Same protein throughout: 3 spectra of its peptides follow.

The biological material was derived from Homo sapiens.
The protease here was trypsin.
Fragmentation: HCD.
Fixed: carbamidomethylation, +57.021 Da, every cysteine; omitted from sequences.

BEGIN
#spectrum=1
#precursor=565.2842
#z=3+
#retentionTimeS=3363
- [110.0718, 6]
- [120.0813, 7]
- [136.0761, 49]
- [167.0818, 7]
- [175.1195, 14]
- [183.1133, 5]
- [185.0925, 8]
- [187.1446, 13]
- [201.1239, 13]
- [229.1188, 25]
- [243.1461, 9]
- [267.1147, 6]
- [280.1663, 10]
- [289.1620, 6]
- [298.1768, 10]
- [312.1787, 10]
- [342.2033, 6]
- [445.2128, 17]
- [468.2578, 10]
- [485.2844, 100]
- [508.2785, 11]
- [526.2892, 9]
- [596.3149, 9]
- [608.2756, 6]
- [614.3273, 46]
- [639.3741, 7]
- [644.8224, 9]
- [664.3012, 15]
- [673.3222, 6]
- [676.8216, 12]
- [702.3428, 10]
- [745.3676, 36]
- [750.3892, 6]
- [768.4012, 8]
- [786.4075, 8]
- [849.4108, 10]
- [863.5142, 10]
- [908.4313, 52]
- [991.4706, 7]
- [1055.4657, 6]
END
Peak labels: 175.1195 = y1; 485.2844 = y4; 243.1461 = y4++; 614.3273 = y5; 745.3676 = y6; 908.4313 = y7; 1055.4657 = y8; 676.8216 = y11++; 229.1188 = b2; 342.2033 = b3; 526.2892 = b5; 639.3741 = b6; 786.4075 = b7; 468.2578 = y4-NH3; 596.3149 = y5-H2O; 991.4706 = y8-CH4SO; 644.8224 = y11-CH4SO++; 508.2785 = b5-H2O; 768.4012 = b7-H2O; 201.1239 = a2; 167.0818 = int. PS-H2O; 185.0925 = int. PS; 280.1663 = int. IPS-H2O; 298.1768 = int. IPS; 445.2128 = int. PSLM[Oxidation]; 608.2756 = int. PSLM[Oxidation]Y; 136.0761 = Y immonium
Putative peptide: IDIPSLM[Oxidation]YMEPNVR [0.99]

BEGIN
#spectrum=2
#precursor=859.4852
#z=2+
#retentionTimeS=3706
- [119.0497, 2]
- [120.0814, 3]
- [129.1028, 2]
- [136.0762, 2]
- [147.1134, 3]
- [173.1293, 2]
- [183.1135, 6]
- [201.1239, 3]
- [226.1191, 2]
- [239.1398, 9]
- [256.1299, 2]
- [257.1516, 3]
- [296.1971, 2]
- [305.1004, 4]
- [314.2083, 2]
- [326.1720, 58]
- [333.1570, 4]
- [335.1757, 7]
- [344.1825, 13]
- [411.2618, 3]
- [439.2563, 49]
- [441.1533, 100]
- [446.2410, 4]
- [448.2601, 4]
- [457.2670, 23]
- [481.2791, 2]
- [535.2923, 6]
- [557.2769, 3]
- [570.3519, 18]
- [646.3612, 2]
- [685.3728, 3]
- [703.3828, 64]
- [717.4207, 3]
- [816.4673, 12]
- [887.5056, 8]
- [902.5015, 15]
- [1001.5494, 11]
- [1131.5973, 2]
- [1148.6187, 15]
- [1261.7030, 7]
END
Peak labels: 147.1134 = y1; 335.1757 = y3; 448.2601 = y4; 535.2923 = y5; 703.3828 = y7; 816.4673 = y8; 887.5056 = y9; 1001.5494 = y10; 1148.6187 = y11; 1261.7030 = y12; 257.1516 = b2; 344.1825 = b3; 457.2670 = b4; 570.3519 = b5; 717.4207 = b6; 902.5015 = b8; 129.1028 = y1-H2O; 685.3728 = y7-H2O; 1131.5973 = y11-NH3; 239.1398 = b2-H2O; 326.1720 = b3-H2O; 439.2563 = b4-H2O; 173.1293 = int. IS-CO; 183.1135 = int. IS-H2O; 201.1239 = int. IS; 256.1299 = int. PAS; 296.1971 = int. ISL-H2O; 314.2083 = int. ISL; 333.1570 = int. FNA; 446.2410 = int. LFNA; 557.2769 = int. PASLGM; 120.0814 = F immonium
Putative peptide: [Acetyl]-TISLLFNAIPASLGMK [0.99]

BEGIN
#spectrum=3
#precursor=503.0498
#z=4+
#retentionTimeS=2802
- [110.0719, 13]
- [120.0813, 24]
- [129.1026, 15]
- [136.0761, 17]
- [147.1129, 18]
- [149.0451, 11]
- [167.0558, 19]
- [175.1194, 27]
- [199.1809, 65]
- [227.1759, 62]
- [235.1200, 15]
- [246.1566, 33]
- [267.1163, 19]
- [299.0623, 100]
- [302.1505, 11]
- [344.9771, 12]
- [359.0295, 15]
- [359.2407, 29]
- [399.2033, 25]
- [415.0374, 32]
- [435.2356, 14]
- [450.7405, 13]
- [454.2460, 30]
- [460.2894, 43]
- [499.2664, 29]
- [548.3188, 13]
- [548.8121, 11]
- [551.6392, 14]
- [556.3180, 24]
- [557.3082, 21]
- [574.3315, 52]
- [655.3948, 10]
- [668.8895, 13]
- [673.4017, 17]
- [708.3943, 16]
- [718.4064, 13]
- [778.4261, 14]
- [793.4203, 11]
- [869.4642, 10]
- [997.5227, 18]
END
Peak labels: 175.1194 = y1; 246.1566 = y2; 359.2407 = y3; 460.2894 = y4; 574.3315 = y5; 673.4017 = y6; 718.4064 = y12++; 557.3082 = y14+++; 227.1759 = b2; 548.3188 = b9++; 668.8895 = b11++; 556.3180 = y5-H2O; 655.3948 = y6-H2O; 778.4261 = y13-NH3++; 199.1809 = a2; 235.1200 = int. PH; 110.0719 = H immonium; 136.0761 = Y immonium
Putative peptide: LLLPHTRYTLQVNTIAR [0.99]

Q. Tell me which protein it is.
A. Hydroperoxide isomerase ALOXE3 (ALOXE3, Q9BYJ1).

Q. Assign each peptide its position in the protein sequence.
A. IDIPSLMYMEPNVR (198-211), TISLLFNAIPASLGMK (217-232), LLLPHTRYTLQVNTIAR (436-452).

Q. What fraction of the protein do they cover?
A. Covered: 47 of 711 residues = 7%.